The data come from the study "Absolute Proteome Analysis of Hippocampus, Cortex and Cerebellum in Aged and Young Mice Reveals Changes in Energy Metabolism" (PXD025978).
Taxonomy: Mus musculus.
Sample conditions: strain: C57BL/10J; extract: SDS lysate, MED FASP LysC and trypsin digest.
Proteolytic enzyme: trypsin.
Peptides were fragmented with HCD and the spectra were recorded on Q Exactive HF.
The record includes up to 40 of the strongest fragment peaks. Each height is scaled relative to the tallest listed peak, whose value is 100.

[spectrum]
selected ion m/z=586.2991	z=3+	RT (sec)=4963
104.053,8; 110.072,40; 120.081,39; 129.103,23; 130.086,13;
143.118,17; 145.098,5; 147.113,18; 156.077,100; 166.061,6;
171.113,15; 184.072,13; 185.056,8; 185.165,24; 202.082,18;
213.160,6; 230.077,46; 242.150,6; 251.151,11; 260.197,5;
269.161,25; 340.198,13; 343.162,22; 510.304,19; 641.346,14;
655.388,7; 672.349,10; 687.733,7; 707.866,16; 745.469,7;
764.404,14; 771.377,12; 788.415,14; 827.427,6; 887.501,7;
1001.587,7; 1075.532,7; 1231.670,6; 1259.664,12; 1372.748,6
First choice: NDLASRNPTFMGLALH - 0.99
Formula: C76H121N23O23S | Mass error: +1.6 ppm | Explained intensity: 70% | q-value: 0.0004 | Protein: AP-2 complex subunit alpha-2 (Ap2a2, P17427) | Species: Mus musculus | Neutral mass: 1755.875 Da | Peptide ends: one end was not made by the enzyme | Residues whose order the peaks leave open: N1-D2, S5-N7, P8-T9, G12-L13
Assignments: {"156.077": "y1", "230.077": "b2", "110.072": "immonium H", "120.081": "immonium F", "269.161": "y2", "343.162": "b3", "510.304": "y5", "202.082": "a2", "143.118": "int. GL-28", "707.866": "y13^2", "171.113": "int. GL", "764.404": "y14^2", "641.346": "y6", "788.415": "y7", "340.198": "y3", "771.377": "b7", "251.151": "y2-18", "672.349": "y12^2", "104.053": "immonium M", "242.150": "int. GLA"}